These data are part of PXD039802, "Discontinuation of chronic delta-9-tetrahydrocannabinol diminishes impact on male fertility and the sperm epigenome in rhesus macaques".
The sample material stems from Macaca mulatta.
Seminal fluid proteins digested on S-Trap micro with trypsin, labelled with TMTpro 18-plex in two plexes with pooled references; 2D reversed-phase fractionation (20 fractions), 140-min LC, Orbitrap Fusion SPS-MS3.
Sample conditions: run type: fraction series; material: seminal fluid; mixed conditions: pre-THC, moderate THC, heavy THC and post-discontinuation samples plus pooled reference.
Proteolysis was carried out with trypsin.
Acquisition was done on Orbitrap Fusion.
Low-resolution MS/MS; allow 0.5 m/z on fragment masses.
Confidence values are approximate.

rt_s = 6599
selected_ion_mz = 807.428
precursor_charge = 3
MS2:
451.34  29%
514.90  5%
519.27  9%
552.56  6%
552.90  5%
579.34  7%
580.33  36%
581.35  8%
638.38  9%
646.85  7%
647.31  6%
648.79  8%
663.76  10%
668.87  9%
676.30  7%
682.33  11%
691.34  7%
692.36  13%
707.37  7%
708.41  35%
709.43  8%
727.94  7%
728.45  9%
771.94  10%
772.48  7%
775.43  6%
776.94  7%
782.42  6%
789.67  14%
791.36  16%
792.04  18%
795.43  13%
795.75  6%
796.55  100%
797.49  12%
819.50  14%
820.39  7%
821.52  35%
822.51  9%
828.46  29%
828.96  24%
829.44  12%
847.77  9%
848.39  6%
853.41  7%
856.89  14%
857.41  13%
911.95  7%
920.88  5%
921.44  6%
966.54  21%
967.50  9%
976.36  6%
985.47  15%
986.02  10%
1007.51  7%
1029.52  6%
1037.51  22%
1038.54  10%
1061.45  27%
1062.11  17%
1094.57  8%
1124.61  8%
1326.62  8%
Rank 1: (tmtpro)-WFSAGLASN(deam)SSWLQEK(tmtpro) (95%)
Formula: C99[13C]14H168N22[15N]4O32
Bonds covered: 12 of 15
Order not fixed by the main ion series: W1-F2, S3-A4, N9-S10
Peak assignments: 796.55 b4, 580.33 y2, 708.41 y3, 821.52 y4, 451.34 y1, 1037.51 b7, 966.54 b6, 791.36 b12-H2O 2+, 985.47 b15 2+, 856.89 b13 2+, 692.36 y9 2+, 797.49 b4 isotope, 1038.54 b7 isotope, 663.76 b10 2+, 822.51 y4 isotope, 967.50 b6 isotope, 638.38 b2, 1094.57 y6, 1124.61 b8, 581.35 y2 isotope, 709.43 y3 isotope, 648.79 y8 2+, 1326.62 b10, 853.41 b5, 1007.51 y5, 911.95 b14-H2O 2+, 691.34 y3-NH3, 727.94 y10 2+, 775.43 y11-H2O 2+, 920.88 b14 2+